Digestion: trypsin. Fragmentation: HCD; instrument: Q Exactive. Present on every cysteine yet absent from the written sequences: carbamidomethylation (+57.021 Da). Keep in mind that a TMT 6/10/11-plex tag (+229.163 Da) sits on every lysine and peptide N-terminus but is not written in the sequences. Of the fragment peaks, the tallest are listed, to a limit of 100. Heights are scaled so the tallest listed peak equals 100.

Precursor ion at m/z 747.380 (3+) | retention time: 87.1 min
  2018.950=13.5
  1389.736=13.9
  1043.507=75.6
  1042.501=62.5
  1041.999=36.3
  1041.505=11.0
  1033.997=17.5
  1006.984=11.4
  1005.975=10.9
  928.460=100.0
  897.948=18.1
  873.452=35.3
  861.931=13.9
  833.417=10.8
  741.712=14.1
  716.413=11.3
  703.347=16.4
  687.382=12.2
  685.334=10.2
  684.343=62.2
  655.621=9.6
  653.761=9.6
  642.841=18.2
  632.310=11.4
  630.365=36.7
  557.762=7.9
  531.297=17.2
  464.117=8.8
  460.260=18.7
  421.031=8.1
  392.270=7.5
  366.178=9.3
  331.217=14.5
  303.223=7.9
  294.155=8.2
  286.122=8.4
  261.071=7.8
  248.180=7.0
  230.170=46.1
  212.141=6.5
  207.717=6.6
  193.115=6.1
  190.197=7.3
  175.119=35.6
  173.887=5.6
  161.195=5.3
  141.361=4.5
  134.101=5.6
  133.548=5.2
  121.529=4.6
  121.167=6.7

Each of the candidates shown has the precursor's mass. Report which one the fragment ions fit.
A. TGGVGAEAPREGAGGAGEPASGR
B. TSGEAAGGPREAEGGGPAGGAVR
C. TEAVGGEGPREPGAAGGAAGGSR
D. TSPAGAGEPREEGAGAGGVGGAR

C - TEAVGGEGPREPGAAGGAAGGSR. The b and y ion matches total 2 for A, 2 for B, 13 for C and 2 for D.

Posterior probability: 0.99
Ion assignments:
| m/z | ion |
|---|---|
| 175.12 | y1 |
| 230.17 | intact tag |
| 303.22 | a1 |
| 331.22 | b1 |
| 460.26 | b2 |
| 531.30 | b3 |
| 630.37 | b4 |
| 632.31 | y8 |
| 684.34 | y16++ |
| 685.33 | y9-H2O |
| 687.38 | b5 |
| 703.35 | y9 |
| 833.42 | b16++ |
| 861.93 | b17++ |
| 873.45 | b7 |
| 928.46 | y12 |